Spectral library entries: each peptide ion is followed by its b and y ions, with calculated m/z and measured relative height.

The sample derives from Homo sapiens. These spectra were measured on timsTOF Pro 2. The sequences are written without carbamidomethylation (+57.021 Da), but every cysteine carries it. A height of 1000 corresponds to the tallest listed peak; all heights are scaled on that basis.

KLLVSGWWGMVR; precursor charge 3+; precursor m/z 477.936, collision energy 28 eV
m=242.186;h=326 b2
m=274.187;h=321 y2
m=355.270;h=163 b3
m=405.228;h=182 y3
m=446.218;h=182 y7++
m=454.339;h=242 b4
m=462.249;h=516 y4
m=489.734;h=234 y8++
m=598.392;h=255 b6
m=648.329;h=1000 y5
m=784.472;h=397 b7
m=834.408;h=98 y6
m=891.429;h=73 y7
m=1077.530;h=217 y9

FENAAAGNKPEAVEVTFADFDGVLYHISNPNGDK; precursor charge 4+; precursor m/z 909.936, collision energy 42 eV
m=319.161;h=509 y3
m=391.161;h=571 b3
m=462.198;h=377 b4
m=530.257;h=377 y5
m=533.235;h=394 b5
m=572.773;h=588 y10++
m=600.786;h=1000 b12++
m=604.273;h=343 b6
m=629.315;h=663 y11++
m=644.300;h=303 y6
m=650.320;h=400 b13++
m=661.294;h=251 b7
m=707.360;h=343 y13++
m=714.841;h=566 b14++
m=731.332;h=469 y7
m=764.376;h=417 b15++
m=764.873;h=486 y14++
m=775.337;h=274 b8
m=814.899;h=520 b16++
m=838.407;h=406 y15++
m=844.416;h=537 y8
m=888.434;h=51 b17++
m=895.921;h=623 y16++
m=931.439;h=246 y17++
m=981.466;h=160 b19++
m=981.475;h=314 y9
m=1000.485;h=149 b10
m=1004.974;h=497 y18++
m=1055.497;h=817 y19++
m=1105.032;h=446 y20++
m=1129.527;h=491 b11
m=1144.538;h=417 y10
m=1169.553;h=269 y21++
m=1190.558;h=588 b23++
m=1200.564;h=297 b12
m=1219.087;h=606 y22++
m=1257.622;h=63 y11
m=1299.633;h=423 b13
m=1367.653;h=274 y25++
m=1413.712;h=434 y13
m=1428.675;h=189 b14
m=1528.739;h=491 y14

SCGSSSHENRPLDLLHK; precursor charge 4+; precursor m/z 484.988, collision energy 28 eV
m=248.070;h=659 b2
m=510.340;h=406 y4
m=553.327;h=1000 y9++
m=617.849;h=724 y10++
m=686.378;h=523 y11++
m=729.894;h=612 y12++
m=770.844;h=635 b14++
m=773.410;h=482 y13++
m=816.926;h=318 y14++
m=835.504;h=477 y7

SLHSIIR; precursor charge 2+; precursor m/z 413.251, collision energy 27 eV
m=288.203;h=206 y2
m=338.182;h=279 b3
m=401.287;h=209 y3
m=425.214;h=116 b4
m=488.319;h=1000 y4
m=538.298;h=116 b5
m=625.378;h=673 y5
m=738.462;h=206 y6

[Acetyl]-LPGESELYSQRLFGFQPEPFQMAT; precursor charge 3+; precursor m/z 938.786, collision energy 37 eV
m=781.896;h=677 b13++
m=883.941;h=677 b15++
m=898.943;h=400 y15++
m=920.418;h=877 y8
m=931.441;h=808 b8
m=942.459;h=1000 y16++
m=947.970;h=677 b16++
m=996.497;h=154 b17++
m=1018.473;h=646 b9
m=1023.991;h=562 y17++
m=1048.477;h=977 y9
m=1252.567;h=354 y11
m=1281.602;h=423 y22++
m=1562.785;h=354 b13

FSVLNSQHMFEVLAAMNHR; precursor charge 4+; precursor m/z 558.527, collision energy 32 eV
m=279.134;h=458 y4++
m=312.178;h=263 y2
m=350.171;h=534 y6++
m=406.713;h=477 y7++
m=426.221;h=263 y3
m=456.248;h=309 y8++
m=557.261;h=218 y4
m=561.303;h=626 b5
m=596.284;h=340 b10++
m=628.298;h=908 y5
m=659.823;h=298 y11++
m=660.806;h=370 b11++
m=699.336;h=1000 y6
m=728.353;h=374 y12++
m=792.382;h=225 y13++
m=812.420;h=324 y7
m=911.488;h=248 y8
m=949.462;h=607 y16++
m=960.461;h=221 b17++
m=1040.531;h=359 y9
m=1187.599;h=172 y10

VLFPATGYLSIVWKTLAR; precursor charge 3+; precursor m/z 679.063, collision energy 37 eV
m=460.288;h=274 y4
m=686.387;h=593 b7
m=754.435;h=655 y13++
m=774.462;h=416 y6
m=838.480;h=1000 y15++
m=838.974;h=903 b15++
m=873.531;h=478 y7
m=912.014;h=903 y16++
m=962.535;h=504 b9
m=986.615;h=708 y8
m=1073.647;h=682 y9
m=1406.815;h=389 y12

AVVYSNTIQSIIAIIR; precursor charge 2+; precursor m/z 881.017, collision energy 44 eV
m=270.181;h=382 b3
m=288.203;h=516 y2
m=401.287;h=484 y3
m=433.245;h=425 b4
m=472.324;h=812 y4
m=520.277;h=349 b5
m=585.408;h=317 y5
m=634.320;h=344 b6
m=698.492;h=387 y6
m=735.367;h=624 b7
m=785.524;h=1000 y7
m=848.451;h=575 b8
m=913.583;h=349 y8
m=976.510;h=344 b9
m=1026.667;h=833 y9
m=1063.542;h=328 b10
m=1127.715;h=436 y10
m=1241.758;h=280 y11
m=1289.710;h=360 b12
m=1328.790;h=462 y12
m=1360.747;h=226 b13
m=1491.853;h=344 y13

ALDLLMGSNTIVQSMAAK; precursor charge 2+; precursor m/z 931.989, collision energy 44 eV
m=300.155;h=1000 b3
m=413.239;h=373 b4
m=420.228;h=493 y4
m=507.260;h=460 y5
m=526.324;h=433 b5
m=635.318;h=400 y6
m=657.364;h=467 b6
m=714.385;h=520 b7
m=734.387;h=407 y7
m=847.471;h=540 y8
m=948.518;h=460 y9
m=1062.561;h=147 y10
m=1149.593;h=433 y11
m=1206.615;h=493 y12
m=1337.655;h=400 y13

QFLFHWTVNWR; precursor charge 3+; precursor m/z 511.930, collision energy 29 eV
m=276.134;h=169 b2
m=337.176;h=61 b5++
m=361.198;h=480 y2
m=475.241;h=602 y3
m=499.751;h=905 y7++
m=573.286;h=561 y8++
m=574.310;h=399 y4
m=629.828;h=723 y9++
m=675.357;h=1000 y5
m=703.362;h=61 y10++
m=861.437;h=723 y6
m=998.495;h=635 y7
m=1145.564;h=574 y8

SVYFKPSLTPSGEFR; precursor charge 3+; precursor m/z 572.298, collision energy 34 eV
m=350.171;h=239 b3
m=508.251;h=277 y4
m=595.283;h=446 y5
m=609.828;h=679 y11++
m=692.336;h=1000 y6
m=764.893;h=641 y13++
m=793.384;h=266 y7
m=1090.553;h=397 y10